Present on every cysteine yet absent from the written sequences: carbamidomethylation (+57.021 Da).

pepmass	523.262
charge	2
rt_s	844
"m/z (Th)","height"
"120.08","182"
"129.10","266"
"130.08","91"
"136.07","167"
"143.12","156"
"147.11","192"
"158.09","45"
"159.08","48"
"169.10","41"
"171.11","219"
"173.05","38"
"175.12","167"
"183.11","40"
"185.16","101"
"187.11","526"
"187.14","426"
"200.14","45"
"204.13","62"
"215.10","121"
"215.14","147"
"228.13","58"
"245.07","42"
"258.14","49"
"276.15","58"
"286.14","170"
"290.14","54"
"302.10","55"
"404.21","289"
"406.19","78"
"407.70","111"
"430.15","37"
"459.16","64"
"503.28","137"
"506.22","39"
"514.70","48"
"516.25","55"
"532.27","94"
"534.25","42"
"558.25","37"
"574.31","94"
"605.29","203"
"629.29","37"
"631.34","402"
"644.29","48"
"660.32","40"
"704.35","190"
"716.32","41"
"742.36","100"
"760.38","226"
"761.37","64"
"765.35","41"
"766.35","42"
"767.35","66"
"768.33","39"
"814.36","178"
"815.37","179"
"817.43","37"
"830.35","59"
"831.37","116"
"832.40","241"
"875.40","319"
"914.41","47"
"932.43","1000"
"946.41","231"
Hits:
- IGDEGAVGAEK: confident
Modifications: none; Molecular formula: C43H72N12O18; Theoretical neutral mass: 1044.5088 Da; From protein: Nuclear exosome regulator NRDE2 (nrde-2, G5EG51); Position in protein: 572-582; Precursor neutral mass: 1044.509 Da; Residues whose order the peaks leave open: G8-A9
Fragment matches: 932.43 y10 | 631.34 y7 | 875.40 y9 | 404.21 y4 | 129.10 y1-H2O | 760.38 y8 | 171.11 b2 | 147.11 y1 | 286.14 b3 | 143.12 a2 | 503.28 y5 | 574.31 y6 | 130.08 y1-NH3 | 228.13 int. GAV | 276.15 y2 | 302.10 int. GDE | 258.14 a3

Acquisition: The sample material stems from Caenorhabditis elegans. Experimental condition: material: embryos; treatment: heat stress (26 °C); extract: GFP-Trap immunoprecipitation. Digestion of the proteins employed trypsin. Spectra were recorded on Orbitrap Exploris 480 using HCD fragmentation.